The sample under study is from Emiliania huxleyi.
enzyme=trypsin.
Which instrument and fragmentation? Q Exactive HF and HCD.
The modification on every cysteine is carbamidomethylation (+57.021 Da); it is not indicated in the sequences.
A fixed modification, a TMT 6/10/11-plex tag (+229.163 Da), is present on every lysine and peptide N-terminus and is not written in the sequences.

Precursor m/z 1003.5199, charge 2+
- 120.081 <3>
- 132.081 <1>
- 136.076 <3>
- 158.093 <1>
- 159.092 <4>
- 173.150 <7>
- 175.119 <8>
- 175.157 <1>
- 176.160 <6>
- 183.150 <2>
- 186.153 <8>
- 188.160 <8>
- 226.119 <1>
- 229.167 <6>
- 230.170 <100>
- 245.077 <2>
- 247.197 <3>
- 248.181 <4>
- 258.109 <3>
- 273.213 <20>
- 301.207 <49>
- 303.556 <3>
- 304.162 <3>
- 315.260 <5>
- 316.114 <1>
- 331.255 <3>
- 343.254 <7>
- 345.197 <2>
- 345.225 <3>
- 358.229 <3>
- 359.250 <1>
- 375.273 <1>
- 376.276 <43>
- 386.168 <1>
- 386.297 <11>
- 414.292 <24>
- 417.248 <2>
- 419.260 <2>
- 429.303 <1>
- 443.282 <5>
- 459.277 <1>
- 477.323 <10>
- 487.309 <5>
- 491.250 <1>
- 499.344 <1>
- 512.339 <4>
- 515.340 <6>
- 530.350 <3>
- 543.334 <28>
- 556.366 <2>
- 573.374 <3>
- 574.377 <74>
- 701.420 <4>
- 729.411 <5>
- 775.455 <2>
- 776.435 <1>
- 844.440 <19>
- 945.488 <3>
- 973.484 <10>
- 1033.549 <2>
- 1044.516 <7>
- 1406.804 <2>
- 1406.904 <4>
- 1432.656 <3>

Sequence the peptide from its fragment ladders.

Taking the precursor at m/z 1003.5199 with its charge of 2+, we get a neutral mass of 2005.025 Da.

y series, read from the C-terminus, starting from water plus a proton (19.018):
y1 376.276: +357.258 = K(+229.16)
y2 477.323: +101.047 = T
y3 574.377: +97.054 = P
y5 776.435: +202.058 = a gap that could be A + M, or D + S
y7 1033.549: +257.114 = a gap that could be A + W, or E + Q
Beyond the last y ion, up to the whole peptide (MH+): 972.48 = an open gap

b ladder, read from the N-terminal end, beginning with a proton (1.007):
b1 301.207: +300.200 = A with the terminal +229.16
b2 414.292: +113.085 = L/I
b3 543.334: +129.042 = E
b4 729.411: +186.077 = W
b5 844.440: +115.029 = D
b6 973.484: +129.044 = E
b7 1044.516: +71.032 = A
b ion 1432.656: +388.140 = an open gap
Gap from the last b ion to MH+ - H2O: 555.37 = an open gap

Given the precursor mass, the b ion at 1044.516 and the y ion at 776.435 break bonds that are 186.09 apart: W

Putting the steps together: ALEWDEAW{202.058}PTK. This is not a full sequence. L = Leu or Ile.

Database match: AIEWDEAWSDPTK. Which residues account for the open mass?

202.058 = SD (calculated 202.059)
The peptide's calculated mass is 2005.020 Da.

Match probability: 99%
Interpreted peaks: 159.09 (immonium W), 230.17 (cleaved tag), 245.08 (int(DE)), 273.21 (a1), 301.21 (b1), 316.11 (int(DEA)), 359.25 (y1-NH3), 376.28 (y1), 386.30 (a2), 414.29 (b2), 477.32 (y2), 515.34 (a3), 543.33 (b3), 556.37 (y3-H2O), 574.38 (y3), 701.42 (a4), 729.41 (b4), 776.44 (y5), 844.44 (b5), 945.49 (y6-NH3), 973.48 (b6), 1033.55 (y7), 1044.52 (b7), 1432.66 (b10)